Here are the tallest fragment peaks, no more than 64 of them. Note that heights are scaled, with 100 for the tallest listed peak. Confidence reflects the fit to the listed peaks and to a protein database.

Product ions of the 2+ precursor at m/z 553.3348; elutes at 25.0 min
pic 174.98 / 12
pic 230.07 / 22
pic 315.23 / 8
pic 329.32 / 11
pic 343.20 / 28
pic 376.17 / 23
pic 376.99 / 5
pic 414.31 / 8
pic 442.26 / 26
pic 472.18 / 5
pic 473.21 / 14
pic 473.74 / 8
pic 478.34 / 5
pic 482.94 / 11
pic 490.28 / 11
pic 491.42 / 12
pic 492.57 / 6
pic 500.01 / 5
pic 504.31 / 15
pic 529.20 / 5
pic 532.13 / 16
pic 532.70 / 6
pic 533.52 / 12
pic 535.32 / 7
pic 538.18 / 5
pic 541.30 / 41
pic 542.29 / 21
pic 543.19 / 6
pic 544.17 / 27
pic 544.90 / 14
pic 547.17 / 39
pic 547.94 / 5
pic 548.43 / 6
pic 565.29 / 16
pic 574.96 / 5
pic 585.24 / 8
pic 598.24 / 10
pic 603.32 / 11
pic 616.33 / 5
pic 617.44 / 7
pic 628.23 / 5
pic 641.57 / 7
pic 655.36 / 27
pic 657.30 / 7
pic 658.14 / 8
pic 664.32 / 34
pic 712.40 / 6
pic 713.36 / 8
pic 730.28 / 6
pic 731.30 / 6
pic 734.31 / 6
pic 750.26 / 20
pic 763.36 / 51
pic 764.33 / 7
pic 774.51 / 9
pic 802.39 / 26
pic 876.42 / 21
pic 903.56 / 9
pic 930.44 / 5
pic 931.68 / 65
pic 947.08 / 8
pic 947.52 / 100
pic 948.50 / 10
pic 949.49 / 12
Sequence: [+229.1629]-LVVGGFER (99%)
Mods: a TMT 6/10/11-plex tag on the N-terminus; Molecular formula: C48[13C]4H85N12[15N]O13; Precursor error: +5.1 ppm; Explained intensity: 40%; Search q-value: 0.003
Assignments: {"174.98": "y1", "565.29": "y5", "664.32": "y6", "763.36": "y7", "343.20": "b1", "442.26": "b2", "541.30": "b3", "598.24": "b4", "655.36": "b5", "802.39": "b6", "931.68": "b7", "315.23": "a1", "414.31": "a2", "544.17": "precursor-H2O++", "764.33": "y7 isotope"}

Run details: Sample organism: Escherichia coli. Recorded for this sample: strain: DH5-alpha; material: cell lysate digest; medium: LB broth. The proteins underwent trypsin digestion. Setup: Orbitrap Fusion, CID. Fragment masses are of low resolution, good to about 0.5 m/z.